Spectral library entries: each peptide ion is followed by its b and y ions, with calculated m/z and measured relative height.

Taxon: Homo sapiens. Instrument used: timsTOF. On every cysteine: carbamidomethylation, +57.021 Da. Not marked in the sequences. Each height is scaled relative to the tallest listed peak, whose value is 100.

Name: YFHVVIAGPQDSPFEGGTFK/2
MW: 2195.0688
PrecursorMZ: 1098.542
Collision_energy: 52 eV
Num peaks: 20
294.181 30 y2
395.229 40 y3
448.198 35 b3
452.250 10 y4
509.272 25 y5
547.266 100 b4
638.314 45 y6
646.335 98 b5
759.419 81 b6
830.456 43 b7
882.436 32 y8
887.477 33 b8
969.468 33 y9
1212.553 20 y11
1227.616 23 b11
1309.606 84 y12
1314.648 28 b12
1366.627 22 y13
1437.664 9 y14
1550.749 22 y15

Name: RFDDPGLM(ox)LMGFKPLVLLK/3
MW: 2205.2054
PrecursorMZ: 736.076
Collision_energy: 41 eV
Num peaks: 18
260.197 69 y2
373.281 50 y3
419.204 56 b3
474.716 85 b8²⁺
534.231 100 b4
573.359 56 y10²⁺
596.778 56 b10²⁺
631.283 38 b5
682.486 78 y6
688.305 54 b6
801.389 60 b7
810.581 42 y7
836.998 69 y15²⁺
917.473 50 b16²⁺
948.424 27 b8
957.650 30 y8
1014.671 53 y9
1145.712 92 y10

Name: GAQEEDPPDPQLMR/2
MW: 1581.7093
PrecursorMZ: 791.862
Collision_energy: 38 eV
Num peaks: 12
257.124 75 b3
515.210 69 b5
630.237 38 b6
644.355 86 y5
759.382 100 y6
824.342 93 b8
856.435 84 y7
939.369 62 b9
953.487 80 y8
1068.514 56 y9
1197.557 47 y10
1277.564 67 b12

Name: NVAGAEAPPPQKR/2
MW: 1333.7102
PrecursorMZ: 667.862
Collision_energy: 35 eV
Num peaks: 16
285.156 12 b3
303.214 32 y2
413.214 22 b5
431.272 18 y3
542.257 36 b6
613.294 48 b7
625.378 21 y5
722.431 100 y6
793.468 10 y7
807.400 18 b9
922.510 37 y8
993.548 22 y9
1032.511 28 b11
1050.569 22 y10
1121.606 11 y11
1160.606 23 b12